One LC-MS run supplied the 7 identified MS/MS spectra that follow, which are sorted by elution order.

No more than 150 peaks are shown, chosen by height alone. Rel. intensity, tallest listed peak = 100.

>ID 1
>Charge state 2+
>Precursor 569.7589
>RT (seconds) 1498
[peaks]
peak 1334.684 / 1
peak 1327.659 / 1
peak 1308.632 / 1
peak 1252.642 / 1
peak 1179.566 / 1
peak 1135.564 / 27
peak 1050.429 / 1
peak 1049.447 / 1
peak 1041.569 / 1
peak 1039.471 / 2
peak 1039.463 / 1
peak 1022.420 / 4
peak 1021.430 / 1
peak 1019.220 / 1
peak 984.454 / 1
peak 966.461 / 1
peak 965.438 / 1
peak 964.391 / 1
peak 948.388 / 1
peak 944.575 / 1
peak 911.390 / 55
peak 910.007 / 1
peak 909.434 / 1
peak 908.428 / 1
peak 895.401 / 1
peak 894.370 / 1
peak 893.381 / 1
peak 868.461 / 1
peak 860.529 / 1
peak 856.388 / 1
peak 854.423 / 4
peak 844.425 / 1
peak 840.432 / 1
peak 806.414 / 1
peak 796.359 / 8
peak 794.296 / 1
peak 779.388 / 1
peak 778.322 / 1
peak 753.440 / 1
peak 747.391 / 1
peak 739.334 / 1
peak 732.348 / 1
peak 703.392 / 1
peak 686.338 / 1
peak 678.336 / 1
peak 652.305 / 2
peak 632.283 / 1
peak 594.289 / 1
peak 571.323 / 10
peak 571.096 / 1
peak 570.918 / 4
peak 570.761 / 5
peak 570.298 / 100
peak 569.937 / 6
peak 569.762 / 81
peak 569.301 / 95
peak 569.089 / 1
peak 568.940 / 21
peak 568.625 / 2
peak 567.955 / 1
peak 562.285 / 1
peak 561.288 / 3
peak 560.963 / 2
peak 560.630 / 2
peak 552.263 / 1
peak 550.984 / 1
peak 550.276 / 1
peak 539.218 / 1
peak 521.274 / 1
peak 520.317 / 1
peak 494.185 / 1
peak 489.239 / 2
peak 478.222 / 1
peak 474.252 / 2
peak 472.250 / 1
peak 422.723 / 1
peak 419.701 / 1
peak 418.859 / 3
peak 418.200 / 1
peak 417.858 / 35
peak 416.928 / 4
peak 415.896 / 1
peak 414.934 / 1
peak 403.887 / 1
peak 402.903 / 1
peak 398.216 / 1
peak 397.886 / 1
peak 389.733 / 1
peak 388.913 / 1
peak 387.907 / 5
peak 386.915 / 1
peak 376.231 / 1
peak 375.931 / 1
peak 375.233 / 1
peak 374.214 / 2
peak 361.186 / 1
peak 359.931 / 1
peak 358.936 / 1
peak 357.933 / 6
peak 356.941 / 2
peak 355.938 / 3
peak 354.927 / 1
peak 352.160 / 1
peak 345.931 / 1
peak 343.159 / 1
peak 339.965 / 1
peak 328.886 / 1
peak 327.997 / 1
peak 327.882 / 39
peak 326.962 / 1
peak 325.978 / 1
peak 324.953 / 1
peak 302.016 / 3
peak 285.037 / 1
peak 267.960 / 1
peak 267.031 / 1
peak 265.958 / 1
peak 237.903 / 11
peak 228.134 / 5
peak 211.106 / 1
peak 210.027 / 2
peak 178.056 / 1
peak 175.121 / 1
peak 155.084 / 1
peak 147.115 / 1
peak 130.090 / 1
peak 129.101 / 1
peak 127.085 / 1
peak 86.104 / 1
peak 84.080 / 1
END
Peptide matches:
#1 VQDGSYQGER 0.99
Formula: C46H71N15O19; Calculated mass: 1137.5051 Da; Intensity explained: 26%; Neutral mass: 1137.503 Da; Order not shown by the fragments: G8-E9
Peak identities: [(175.121, "y1"), (211.106, "b2-NH3"), (228.134, "b2"), (343.159, "b3"), (361.186, "y3"), (489.239, "y4"), (569.762, "p++"), (652.305, "y5"), (739.334, "y6"), (778.322, "b7"), (796.359, "y7"), (893.381, "y8-H2O"), (894.370, "y8-NH3"), (911.390, "y8"), (964.391, "b9"), (1021.430, "y9-H2O"), (1022.420, "y9-NH3"), (1039.463, "y9")]

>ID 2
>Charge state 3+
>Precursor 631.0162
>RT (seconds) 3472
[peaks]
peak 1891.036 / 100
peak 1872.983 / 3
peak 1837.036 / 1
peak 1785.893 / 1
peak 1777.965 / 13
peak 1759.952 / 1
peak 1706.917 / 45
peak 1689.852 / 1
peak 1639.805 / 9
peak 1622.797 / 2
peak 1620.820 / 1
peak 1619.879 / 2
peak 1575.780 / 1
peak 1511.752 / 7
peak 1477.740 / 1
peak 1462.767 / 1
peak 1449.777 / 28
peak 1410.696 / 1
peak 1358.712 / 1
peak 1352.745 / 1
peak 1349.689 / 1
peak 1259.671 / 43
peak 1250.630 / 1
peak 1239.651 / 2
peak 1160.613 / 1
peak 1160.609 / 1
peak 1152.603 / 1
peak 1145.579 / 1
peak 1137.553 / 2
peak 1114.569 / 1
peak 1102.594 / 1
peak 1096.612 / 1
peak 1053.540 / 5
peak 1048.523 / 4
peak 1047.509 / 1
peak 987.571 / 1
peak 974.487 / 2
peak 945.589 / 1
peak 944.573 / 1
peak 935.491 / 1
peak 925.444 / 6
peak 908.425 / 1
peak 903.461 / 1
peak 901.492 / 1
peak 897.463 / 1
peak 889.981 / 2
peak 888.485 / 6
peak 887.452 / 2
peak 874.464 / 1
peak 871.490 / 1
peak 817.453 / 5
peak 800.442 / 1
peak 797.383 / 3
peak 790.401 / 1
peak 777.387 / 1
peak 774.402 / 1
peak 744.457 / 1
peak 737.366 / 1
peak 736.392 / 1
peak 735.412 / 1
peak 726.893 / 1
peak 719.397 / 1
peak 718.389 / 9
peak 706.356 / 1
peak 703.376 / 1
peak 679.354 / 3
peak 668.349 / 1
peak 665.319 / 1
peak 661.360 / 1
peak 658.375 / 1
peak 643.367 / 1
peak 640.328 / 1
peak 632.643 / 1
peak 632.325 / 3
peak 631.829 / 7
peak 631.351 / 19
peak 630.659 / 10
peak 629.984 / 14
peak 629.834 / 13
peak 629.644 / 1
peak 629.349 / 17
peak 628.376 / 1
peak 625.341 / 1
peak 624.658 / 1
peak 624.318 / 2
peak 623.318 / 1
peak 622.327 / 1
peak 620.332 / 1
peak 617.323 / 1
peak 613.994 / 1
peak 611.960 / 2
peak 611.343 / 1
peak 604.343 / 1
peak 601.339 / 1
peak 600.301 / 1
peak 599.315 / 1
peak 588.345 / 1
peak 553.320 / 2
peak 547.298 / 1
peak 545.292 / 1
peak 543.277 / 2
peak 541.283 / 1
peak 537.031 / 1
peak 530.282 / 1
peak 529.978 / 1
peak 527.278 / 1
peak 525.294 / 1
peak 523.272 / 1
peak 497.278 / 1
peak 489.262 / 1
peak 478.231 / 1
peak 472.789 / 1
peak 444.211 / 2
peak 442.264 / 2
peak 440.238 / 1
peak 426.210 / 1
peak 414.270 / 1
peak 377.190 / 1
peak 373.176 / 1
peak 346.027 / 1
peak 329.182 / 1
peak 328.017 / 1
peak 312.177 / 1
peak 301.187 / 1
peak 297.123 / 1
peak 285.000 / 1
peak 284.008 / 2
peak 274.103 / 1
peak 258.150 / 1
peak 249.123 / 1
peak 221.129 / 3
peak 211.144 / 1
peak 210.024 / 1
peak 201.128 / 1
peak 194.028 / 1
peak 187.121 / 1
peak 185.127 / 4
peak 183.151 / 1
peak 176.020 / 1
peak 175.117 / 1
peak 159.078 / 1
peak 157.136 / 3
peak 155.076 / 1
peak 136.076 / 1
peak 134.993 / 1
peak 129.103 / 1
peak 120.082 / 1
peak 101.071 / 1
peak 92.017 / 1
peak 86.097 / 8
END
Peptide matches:
#1 IASGLPLSVKQEDIQHR 0.99
Formula: C82H139N25O26; Calculated mass: 1890.0323 Da; Intensity explained: 48%; Neutral mass: 1890.027 Da; Order not shown by the fragments: none
Peak identities: [(86.097, "immonium L/I"), (101.071, "immonium Q"), (157.136, "a2"), (175.117, "y1"), (185.127, "b2"), (301.187, "a4"), (312.177, "y2"), (329.182, "b4"), (414.270, "a5"), (440.238, "y3"), (442.264, "b5"), (527.278, "y8++"), (553.320, "y4"), (620.332, "y10++"), (625.341, "p-NH3+++"), (661.360, "b13-NH3++"), (668.349, "y5"), (797.383, "y6"), (908.425, "y7-NH3"), (925.444, "y7"), (1053.540, "y8"), (1152.603, "y9"), (1239.651, "y10"), (1352.745, "y11"), (1449.777, "y12"), (1619.879, "y14"), (1689.852, "y15-NH3"), (1706.917, "y15"), (1759.952, "y16-H2O"), (1777.965, "y16"), (1891.036, "p")]

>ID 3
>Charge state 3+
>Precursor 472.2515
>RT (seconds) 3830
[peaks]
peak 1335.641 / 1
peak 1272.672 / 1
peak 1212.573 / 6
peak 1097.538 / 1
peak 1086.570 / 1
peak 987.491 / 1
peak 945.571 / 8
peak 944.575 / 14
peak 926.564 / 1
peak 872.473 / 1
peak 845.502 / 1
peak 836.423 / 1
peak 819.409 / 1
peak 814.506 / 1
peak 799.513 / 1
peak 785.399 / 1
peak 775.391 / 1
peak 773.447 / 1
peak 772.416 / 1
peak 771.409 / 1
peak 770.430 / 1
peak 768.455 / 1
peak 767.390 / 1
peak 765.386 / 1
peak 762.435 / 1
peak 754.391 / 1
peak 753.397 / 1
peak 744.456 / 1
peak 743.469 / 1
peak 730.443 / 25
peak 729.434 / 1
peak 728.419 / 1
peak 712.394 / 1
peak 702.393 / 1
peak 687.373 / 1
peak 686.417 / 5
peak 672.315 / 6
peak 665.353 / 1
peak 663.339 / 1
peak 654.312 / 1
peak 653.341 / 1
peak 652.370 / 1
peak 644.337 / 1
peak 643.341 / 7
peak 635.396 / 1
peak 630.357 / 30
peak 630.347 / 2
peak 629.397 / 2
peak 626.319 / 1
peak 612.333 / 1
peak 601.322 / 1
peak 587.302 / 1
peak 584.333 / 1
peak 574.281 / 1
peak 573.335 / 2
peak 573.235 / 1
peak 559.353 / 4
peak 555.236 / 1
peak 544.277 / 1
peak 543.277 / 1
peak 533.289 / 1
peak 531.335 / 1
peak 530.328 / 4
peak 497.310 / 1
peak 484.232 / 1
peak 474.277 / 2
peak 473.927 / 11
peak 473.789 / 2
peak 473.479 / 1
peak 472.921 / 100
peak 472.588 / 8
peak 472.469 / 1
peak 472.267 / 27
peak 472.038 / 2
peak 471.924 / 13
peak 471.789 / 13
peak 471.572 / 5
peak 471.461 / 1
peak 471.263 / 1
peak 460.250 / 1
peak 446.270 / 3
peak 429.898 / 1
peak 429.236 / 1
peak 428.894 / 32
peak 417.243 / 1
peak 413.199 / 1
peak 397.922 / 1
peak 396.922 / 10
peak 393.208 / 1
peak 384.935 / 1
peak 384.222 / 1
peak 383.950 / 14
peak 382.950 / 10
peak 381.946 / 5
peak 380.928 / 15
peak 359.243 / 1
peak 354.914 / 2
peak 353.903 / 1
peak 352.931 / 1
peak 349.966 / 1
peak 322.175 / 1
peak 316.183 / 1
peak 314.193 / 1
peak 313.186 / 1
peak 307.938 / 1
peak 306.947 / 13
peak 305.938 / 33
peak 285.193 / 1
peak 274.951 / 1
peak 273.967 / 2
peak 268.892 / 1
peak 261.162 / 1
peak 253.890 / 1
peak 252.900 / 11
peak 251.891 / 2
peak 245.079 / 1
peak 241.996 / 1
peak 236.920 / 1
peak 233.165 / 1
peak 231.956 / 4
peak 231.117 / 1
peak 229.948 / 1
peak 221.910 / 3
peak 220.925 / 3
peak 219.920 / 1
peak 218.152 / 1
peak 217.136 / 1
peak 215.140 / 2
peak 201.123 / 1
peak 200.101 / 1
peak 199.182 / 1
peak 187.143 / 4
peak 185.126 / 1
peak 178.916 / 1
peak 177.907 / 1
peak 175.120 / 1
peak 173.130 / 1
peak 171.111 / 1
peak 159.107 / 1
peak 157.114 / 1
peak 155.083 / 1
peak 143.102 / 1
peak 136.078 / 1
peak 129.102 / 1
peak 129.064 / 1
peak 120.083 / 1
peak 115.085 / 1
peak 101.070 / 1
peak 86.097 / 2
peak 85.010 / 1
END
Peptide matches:
#1 AAVSVDELPSVEAK 0.90
Formula: C61H103N15O23; Calculated mass: 1413.7351 Da; Intensity explained: 4%; Neutral mass: 1413.733 Da; Order not shown by the fragments: V11-E12, A13-K14
Peak identities: [(86.097, "immonium L/I"), (115.085, "a2"), (129.102, "y1-H2O"), (201.123, "y2-NH3"), (218.152, "y2"), (429.236, "y4-NH3"), (446.270, "y4"), (533.289, "y5"), (543.277, "b6"), (544.277, "b6 isotope"), (587.302, "y11++"), (612.333, "y6-H2O"), (630.347, "y6"), (654.312, "b7-H2O"), (663.339, "y13-H2O++"), (672.315, "b7"), (767.390, "b8-H2O"), (785.399, "b8"), (872.473, "y8"), (987.491, "y9"), (1086.570, "y10"), (1272.672, "y12")]
Another precursor seems to contribute: GAALALSAIR, 2+, precursor 471.79. Ions: b2 129.064, y1 175.120, b3 200.101, b4 313.186, b5 384.222, b6 497.310, y5 559.353, b9 768.455, y8 814.506

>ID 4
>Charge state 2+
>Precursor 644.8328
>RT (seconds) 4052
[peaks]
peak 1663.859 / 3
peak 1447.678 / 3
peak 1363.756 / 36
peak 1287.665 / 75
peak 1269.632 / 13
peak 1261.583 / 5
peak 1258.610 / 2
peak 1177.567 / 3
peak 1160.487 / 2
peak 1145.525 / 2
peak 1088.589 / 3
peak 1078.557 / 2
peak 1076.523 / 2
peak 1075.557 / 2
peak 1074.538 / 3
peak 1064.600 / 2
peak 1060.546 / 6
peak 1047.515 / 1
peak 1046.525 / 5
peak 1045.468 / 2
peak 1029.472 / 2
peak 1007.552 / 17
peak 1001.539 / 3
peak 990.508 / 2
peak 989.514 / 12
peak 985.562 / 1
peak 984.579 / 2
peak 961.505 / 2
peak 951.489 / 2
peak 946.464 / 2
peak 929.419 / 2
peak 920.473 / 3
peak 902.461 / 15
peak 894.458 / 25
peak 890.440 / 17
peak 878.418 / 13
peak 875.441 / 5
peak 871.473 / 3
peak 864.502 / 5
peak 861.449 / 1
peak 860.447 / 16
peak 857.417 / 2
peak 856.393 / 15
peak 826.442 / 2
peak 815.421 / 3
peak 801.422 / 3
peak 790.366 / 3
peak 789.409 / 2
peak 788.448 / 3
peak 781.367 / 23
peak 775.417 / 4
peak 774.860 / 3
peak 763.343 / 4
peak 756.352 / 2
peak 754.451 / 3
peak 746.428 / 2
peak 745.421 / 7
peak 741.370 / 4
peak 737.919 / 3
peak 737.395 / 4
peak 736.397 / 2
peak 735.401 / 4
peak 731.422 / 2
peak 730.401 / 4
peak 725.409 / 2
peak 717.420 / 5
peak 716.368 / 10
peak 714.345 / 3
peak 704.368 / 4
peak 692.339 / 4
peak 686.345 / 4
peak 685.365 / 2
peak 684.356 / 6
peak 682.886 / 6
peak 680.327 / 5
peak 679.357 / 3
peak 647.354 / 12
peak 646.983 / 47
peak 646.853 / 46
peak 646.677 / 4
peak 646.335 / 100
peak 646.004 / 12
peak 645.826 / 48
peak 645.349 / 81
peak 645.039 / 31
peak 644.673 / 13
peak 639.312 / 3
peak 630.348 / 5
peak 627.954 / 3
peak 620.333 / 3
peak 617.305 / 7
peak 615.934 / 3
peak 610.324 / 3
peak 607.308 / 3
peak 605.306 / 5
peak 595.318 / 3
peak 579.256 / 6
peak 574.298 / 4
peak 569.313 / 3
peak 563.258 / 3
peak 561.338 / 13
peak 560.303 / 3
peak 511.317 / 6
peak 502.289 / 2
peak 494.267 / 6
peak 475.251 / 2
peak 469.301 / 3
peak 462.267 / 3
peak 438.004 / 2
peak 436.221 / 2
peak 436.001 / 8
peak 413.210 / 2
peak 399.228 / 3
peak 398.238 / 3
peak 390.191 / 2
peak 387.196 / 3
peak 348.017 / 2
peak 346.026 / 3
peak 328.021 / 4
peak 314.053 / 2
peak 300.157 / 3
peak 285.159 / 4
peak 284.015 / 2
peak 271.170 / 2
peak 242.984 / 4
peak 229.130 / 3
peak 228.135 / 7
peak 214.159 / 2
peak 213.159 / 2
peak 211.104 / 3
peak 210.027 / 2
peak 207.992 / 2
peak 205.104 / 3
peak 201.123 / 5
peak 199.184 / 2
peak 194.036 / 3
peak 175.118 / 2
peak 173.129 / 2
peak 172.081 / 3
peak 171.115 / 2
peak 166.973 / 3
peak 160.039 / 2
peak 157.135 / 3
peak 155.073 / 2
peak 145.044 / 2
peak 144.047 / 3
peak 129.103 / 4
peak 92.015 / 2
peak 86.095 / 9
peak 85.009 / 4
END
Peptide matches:
#1 DLAVDAVGLC[Carbamidomethyl]AGK 0.90
Formula: C54H93N15O19S; Calculated mass: 1287.6493 Da; Intensity explained: 8%; Neutral mass: 1287.651 Da; Order not shown by the fragments: D1-L2, L9-K13
Peak identities: [(86.095, "immonium L/I"), (129.103, "y1-H2O"), (201.123, "a2"), (211.104, "b2-H2O"), (300.157, "b3"), (399.228, "b4"), (605.306, "y6"), (684.356, "b7"), (685.365, "b7 isotope"), (704.368, "y7"), (741.370, "b8"), (775.417, "y8"), (890.440, "y9"), (989.514, "y10"), (1060.546, "y11")]

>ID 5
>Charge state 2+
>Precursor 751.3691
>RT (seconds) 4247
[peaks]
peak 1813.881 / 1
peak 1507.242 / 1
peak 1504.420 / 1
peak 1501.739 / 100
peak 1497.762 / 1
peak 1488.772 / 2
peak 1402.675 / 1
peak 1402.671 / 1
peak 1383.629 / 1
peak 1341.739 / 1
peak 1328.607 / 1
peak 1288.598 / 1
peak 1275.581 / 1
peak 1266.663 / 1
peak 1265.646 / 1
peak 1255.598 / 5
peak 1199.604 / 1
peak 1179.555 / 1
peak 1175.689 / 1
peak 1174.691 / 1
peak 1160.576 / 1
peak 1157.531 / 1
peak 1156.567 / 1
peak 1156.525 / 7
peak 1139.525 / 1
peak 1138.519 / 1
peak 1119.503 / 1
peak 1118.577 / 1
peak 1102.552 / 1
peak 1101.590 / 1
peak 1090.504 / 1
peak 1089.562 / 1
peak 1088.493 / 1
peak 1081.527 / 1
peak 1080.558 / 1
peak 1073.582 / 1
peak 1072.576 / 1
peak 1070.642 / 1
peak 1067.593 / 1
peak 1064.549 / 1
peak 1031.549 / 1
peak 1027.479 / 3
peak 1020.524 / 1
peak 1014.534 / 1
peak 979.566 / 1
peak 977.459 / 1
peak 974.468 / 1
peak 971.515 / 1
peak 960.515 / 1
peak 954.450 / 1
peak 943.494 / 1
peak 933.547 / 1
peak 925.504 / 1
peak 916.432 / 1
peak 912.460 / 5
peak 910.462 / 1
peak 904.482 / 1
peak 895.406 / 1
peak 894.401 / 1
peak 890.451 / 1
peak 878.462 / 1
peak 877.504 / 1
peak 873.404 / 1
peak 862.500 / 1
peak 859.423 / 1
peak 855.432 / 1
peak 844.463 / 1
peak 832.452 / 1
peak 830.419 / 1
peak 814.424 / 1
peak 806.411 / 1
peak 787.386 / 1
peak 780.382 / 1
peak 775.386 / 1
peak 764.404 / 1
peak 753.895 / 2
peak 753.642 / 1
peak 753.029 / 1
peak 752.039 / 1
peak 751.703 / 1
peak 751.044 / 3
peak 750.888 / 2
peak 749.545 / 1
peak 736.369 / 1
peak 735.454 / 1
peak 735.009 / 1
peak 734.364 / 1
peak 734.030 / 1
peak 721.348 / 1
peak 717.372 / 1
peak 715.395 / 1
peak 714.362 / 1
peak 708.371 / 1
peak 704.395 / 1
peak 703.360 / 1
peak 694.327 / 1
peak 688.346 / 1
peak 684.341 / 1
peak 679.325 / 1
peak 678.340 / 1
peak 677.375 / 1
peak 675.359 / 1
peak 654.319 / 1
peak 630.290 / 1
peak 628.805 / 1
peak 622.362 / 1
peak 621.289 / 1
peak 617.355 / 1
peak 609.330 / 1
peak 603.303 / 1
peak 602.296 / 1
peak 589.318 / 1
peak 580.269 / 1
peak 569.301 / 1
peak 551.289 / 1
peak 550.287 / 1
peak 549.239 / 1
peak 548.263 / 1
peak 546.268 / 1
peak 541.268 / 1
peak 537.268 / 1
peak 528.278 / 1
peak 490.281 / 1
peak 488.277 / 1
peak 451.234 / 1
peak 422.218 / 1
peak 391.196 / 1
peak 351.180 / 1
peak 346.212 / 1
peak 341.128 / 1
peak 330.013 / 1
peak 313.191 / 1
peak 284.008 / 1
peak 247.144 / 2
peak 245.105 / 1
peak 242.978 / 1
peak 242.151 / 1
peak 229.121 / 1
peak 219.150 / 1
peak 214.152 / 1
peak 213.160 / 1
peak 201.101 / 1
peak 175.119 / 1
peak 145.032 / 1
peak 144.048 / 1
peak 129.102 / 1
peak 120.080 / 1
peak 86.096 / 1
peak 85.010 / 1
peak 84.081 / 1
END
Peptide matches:
#1 VFVEDGFKEFER 0.85
Formula: C70H100N16O21; Calculated mass: 1500.7249 Da; Intensity explained: 69%; Organism: Pseudomonas fluorescens; Neutral mass: 1500.724 Da; Order not shown by the fragments: F10-E11
Peak identities: [(84.081, "immonium K-NH3"), (120.080, "immonium F"), (175.119, "y1"), (219.150, "a2"), (247.144, "b2"), (346.212, "b3"), (451.234, "y3"), (580.269, "y4"), (708.371, "y5"), (855.432, "y6"), (912.460, "y7"), (1027.479, "y8"), (1138.519, "y9-H2O"), (1139.525, "y9-H2O isotope"), (1156.525, "y9"), (1157.531, "y9 isotope"), (1255.598, "y10"), (1402.671, "y11"), (1501.739, "p")]

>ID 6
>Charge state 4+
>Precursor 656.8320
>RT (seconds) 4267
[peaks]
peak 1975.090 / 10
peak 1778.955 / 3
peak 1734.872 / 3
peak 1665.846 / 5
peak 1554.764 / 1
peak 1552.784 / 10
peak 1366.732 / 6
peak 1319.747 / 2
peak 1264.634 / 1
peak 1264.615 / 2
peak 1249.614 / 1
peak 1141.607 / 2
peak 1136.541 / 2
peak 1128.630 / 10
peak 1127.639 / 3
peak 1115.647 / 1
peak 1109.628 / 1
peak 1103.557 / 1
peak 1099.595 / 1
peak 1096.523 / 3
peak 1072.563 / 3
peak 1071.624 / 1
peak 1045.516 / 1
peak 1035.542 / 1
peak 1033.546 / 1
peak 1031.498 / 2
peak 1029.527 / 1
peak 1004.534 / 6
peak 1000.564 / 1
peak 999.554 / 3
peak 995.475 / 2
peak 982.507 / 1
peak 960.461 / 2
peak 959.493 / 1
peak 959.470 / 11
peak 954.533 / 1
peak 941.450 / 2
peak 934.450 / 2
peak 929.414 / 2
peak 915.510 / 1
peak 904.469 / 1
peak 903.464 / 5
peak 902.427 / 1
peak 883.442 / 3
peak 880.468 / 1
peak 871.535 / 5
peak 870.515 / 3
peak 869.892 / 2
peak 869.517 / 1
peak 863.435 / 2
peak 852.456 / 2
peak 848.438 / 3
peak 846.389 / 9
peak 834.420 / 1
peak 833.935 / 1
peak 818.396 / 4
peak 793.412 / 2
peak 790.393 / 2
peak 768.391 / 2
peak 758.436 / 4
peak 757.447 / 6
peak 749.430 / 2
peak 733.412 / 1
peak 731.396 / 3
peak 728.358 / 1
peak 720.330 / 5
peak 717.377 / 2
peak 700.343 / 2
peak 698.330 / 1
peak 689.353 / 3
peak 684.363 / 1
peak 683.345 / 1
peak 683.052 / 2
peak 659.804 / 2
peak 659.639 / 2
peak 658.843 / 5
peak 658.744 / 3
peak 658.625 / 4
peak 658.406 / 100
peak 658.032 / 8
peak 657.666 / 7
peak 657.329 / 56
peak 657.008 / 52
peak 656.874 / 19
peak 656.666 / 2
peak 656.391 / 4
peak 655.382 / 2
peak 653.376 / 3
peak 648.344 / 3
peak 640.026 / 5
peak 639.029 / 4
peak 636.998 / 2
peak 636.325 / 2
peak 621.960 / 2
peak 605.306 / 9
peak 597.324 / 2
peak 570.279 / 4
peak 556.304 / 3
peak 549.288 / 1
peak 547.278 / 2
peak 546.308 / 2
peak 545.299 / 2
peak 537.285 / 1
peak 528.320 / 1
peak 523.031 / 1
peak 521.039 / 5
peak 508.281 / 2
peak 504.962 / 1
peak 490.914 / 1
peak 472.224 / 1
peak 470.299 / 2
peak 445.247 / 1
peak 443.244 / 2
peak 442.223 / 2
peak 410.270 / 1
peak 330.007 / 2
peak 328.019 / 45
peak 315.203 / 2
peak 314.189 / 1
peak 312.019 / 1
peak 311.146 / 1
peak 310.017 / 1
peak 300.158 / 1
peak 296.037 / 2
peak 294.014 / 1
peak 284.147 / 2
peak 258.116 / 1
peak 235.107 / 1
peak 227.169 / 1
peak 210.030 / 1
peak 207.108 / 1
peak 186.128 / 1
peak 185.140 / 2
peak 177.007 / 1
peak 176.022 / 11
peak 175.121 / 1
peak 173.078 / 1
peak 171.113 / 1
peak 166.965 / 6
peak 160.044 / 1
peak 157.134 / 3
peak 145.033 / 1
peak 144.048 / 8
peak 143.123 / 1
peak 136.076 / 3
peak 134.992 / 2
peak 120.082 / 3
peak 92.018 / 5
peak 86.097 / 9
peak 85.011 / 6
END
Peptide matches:
#1 NRGNQFELIGEPQHTTSAENLLR 0.90
Formula: C111H178N36O38; Calculated mass: 2623.3103 Da; Intensity explained: 13%; Neutral mass: 2623.299 Da; Order not shown by the fragments: N1-N4, F6-E7, G10-E11, P12-Q13, T15-L22
Peak identities: [(86.097, "immonium L/I"), (120.082, "immonium F"), (175.121, "y1"), (300.158, "internal-IGE"), (311.146, "b3-NH3"), (442.223, "b4"), (443.244, "y8-H2O++"), (570.279, "b5"), (768.391, "y14-NH3++"), (818.396, "a7"), (846.389, "b7"), (941.450, "b8-H2O"), (959.470, "b8"), (1004.534, "y9"), (1072.563, "b9"), (1141.607, "y10"), (1366.732, "y12"), (1552.784, "y14"), (1665.846, "y15"), (1778.955, "y16")]
Another precursor seems to contribute: ALGAELVLTEPAK, 2+, precursor 656.38. Ions: y3 315.203, y5 545.299, y7 757.447, y11 1127.639

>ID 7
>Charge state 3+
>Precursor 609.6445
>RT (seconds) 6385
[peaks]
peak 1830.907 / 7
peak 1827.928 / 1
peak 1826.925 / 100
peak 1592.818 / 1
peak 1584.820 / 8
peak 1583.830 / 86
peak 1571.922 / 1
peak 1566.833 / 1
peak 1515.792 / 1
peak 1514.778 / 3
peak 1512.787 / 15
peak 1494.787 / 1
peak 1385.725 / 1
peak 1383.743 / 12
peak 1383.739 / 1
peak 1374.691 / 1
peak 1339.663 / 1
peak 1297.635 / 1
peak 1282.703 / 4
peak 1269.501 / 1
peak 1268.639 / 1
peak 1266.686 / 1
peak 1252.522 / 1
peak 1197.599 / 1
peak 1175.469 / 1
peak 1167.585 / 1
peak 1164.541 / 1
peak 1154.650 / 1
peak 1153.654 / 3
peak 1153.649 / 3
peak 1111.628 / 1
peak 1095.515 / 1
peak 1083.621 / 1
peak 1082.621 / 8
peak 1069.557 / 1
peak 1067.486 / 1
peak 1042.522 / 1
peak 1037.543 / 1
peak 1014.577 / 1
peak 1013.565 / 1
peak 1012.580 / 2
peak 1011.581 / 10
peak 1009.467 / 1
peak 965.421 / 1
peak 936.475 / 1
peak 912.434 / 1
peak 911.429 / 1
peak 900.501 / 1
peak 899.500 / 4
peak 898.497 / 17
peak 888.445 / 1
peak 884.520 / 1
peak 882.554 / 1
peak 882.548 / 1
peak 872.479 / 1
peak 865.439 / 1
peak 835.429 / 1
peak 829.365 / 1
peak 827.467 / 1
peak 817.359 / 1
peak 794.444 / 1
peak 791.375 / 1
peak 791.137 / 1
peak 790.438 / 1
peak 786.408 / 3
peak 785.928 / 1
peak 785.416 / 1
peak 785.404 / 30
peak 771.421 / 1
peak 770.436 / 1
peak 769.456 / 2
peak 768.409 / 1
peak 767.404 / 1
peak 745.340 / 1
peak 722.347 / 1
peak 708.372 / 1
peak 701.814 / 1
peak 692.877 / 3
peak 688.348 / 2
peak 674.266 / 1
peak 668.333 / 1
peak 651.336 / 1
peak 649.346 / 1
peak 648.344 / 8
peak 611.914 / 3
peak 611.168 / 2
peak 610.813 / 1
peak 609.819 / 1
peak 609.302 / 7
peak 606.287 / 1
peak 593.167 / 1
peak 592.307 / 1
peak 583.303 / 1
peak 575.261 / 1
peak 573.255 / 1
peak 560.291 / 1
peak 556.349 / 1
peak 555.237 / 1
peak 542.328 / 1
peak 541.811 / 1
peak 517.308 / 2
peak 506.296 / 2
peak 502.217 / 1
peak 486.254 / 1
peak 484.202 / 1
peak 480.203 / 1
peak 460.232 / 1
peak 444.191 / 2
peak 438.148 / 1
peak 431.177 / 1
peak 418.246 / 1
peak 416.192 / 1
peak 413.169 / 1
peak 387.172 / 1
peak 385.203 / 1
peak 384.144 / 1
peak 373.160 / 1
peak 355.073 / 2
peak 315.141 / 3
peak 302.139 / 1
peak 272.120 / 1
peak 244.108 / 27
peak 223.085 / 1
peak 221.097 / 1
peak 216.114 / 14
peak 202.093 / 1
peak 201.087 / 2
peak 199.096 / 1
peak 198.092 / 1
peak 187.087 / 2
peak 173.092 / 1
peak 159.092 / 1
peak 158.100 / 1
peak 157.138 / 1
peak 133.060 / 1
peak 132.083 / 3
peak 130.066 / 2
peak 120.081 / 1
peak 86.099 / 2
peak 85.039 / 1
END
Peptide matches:
#1 GWAETEAALIHMVTAAR 0.99
Formula: C80H127N23O24S; Calculated mass: 1825.9145 Da; Intensity explained: 79%; Organism: Pseudomonas fluorescens; Neutral mass: 1825.912 Da; Order not shown by the fragments: G1-W2, T14-R17
Peak identities: [(86.099, "immonium L/I"), (159.092, "immonium W"), (173.092, "internal-TA"), (201.087, "internal-AE"), (216.114, "a2"), (244.108, "b2"), (315.141, "b3"), (416.192, "a4"), (418.246, "y4"), (431.177, "internal-AETE"), (444.191, "b4"), (506.296, "y9++"), (517.308, "y5"), (541.811, "y10++"), (648.344, "y6"), (649.346, "y6 isotope"), (674.266, "b6"), (767.404, "y7-H2O"), (768.409, "y7-H2O isotope"), (785.404, "y7"), (786.408, "y7 isotope"), (898.497, "y8"), (899.500, "y8 isotope"), (900.501, "y8 2nd isotope"), (911.429, "b9-H2O"), (912.434, "b9-H2O isotope"), (1011.581, "y9"), (1012.580, "y9 isotope"), (1042.522, "b10"), (1082.621, "y10"), (1083.621, "y10 isotope"), (1153.649, "y11"), (1154.650, "y11 isotope"), (1282.703, "y12"), (1383.743, "y13"), (1494.787, "y14-H2O"), (1512.787, "y14"), (1583.830, "y15"), (1584.820, "y15 isotope"), (1826.925, "p"), (1827.928, "p isotope")]

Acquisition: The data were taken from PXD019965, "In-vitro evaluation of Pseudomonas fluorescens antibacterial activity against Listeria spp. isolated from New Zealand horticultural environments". The sample comes from Pseudomonas fluorescens. Conditions of this sample: material: cells; medium: BHI broth; time: 24 h growth; extract: whole-cell lysate, tryptic digest. The peptides result from digestion with trypsin. Tandem mass spectra were obtained on TripleTOF 6600.